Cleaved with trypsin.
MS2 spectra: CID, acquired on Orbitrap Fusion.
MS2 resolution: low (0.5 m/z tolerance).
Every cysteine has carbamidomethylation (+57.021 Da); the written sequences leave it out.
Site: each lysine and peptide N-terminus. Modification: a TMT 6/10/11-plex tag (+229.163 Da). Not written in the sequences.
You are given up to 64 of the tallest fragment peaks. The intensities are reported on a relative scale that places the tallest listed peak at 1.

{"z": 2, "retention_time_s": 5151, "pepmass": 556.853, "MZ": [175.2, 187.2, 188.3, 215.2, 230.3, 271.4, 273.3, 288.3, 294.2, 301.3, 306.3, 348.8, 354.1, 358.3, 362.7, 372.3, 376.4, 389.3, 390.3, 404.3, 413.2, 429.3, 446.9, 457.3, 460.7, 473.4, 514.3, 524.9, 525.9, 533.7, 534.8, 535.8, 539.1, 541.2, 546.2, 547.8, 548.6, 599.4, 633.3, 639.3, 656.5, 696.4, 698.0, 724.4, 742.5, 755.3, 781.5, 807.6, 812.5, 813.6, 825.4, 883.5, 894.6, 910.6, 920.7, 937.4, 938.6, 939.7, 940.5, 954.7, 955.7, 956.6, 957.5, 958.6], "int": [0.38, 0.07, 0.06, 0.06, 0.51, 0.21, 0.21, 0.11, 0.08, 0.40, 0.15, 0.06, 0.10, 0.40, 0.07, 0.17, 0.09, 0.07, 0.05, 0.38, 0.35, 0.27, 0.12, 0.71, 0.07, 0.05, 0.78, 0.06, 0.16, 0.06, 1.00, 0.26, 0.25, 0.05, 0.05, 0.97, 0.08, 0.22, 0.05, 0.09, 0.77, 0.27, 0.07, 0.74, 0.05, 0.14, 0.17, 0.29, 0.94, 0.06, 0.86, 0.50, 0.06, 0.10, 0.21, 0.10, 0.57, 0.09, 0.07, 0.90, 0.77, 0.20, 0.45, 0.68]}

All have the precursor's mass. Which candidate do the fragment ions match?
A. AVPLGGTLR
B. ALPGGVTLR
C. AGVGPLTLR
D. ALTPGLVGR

Option: C; peptide: AGVGPLTLR.

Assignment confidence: secure
Fragment annotation:
- 175.2: y(1)
- 288.3: y(2)
- 389.3: y(3)
- 599.4: y(5)
- 656.5: y(6)
- 755.3: y(7)
- 812.5: y(8)
- 301.3: b(1)
- 358.3: b(2)
- 457.3: b(3)
- 514.3: b(4)
- 724.4: b(6)
- 825.4: b(7)
- 938.6: b(8)
- 372.3: y(3)-NH3
- 639.3: y(6)-NH3
- 807.6: b(7)-H2O
- 273.3: a(1)
- 429.3: a(3)
- 910.6: a(8)
- 547.8: p-H2O(2+)
- 813.6: y(8) 13C
- 939.7: b(8) 13C